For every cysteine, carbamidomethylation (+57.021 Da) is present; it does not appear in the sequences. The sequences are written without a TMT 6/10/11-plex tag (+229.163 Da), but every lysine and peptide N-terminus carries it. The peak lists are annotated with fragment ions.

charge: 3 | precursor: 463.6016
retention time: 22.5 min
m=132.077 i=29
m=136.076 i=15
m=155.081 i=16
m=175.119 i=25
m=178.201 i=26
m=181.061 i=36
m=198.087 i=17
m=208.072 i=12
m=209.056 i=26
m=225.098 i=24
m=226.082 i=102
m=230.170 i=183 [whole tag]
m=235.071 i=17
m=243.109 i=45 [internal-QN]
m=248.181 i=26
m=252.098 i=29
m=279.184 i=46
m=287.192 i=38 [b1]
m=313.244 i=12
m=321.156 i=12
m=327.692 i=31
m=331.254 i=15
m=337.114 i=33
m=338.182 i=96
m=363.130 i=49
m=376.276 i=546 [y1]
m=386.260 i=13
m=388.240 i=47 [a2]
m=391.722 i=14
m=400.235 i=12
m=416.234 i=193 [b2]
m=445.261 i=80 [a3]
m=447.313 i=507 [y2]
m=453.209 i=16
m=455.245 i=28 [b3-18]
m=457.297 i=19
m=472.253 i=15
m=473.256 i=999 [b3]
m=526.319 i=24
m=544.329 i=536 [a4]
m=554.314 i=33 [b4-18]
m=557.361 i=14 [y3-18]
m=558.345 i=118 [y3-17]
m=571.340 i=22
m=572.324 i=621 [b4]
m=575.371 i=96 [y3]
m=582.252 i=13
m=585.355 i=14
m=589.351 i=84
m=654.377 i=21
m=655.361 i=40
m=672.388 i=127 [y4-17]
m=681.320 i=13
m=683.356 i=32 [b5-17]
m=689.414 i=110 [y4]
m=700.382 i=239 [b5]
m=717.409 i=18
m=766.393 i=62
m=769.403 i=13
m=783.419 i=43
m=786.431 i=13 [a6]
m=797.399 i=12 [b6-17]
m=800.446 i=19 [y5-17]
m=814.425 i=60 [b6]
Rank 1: GEGVQNQAK - firm, 99%
Theoretical neutral mass: 1387.7825 Da | Mass error: +0.3 ppm | Intensity explained: 80% | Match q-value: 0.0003 | Species: Mus musculus | Observed mass: 1387.783 Da

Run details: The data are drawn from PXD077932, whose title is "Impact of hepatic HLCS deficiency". The biological material was derived from Mus musculus. Digestion: trypsin. Fragmentation was carried out by HCD, with Orbitrap Fusion Lumos as the instrument.